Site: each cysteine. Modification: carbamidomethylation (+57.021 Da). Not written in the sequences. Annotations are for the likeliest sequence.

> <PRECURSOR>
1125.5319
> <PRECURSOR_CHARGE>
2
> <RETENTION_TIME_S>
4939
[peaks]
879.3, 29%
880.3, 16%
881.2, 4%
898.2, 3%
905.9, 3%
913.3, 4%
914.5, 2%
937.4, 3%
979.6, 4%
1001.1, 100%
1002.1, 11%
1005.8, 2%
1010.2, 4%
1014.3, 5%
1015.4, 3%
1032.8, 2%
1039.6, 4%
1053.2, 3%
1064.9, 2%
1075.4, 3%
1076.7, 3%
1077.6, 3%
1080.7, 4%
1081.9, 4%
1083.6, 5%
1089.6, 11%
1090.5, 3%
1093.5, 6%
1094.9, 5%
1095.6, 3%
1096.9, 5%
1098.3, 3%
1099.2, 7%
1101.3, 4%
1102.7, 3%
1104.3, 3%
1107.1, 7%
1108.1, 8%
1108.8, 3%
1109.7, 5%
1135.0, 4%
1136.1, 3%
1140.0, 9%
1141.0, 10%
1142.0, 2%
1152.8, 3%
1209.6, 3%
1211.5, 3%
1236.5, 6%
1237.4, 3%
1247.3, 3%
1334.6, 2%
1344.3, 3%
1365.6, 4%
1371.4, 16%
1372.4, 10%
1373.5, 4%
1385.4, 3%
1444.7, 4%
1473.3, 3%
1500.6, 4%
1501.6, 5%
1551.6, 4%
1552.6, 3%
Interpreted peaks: 879.3 y9; 1236.5 y12; 1365.6 y13; 1551.6 y14; 1014.3 b7; 1371.4 b10; 880.3 y9 isotope; 1015.4 b7 isotope; 1237.4 y12 isotope; 1372.4 b10 isotope; 1552.6 y14 isotope
First choice: YEYGWWEPFLPPGSPKPEA 90%
Precursor mass error: +1.0 ppm | Explained intensity: 24% | Cleavages seen: 4 of 18 | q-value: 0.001 | Observed mass: 2249.049 Da | Residues the ladder does not order: Y1-W5, P8-L10, P11-A19

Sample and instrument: The protease used was trypsin. How were the ions fragmented? By CID. The fragment scans are low resolution (about ±0.5 m/z).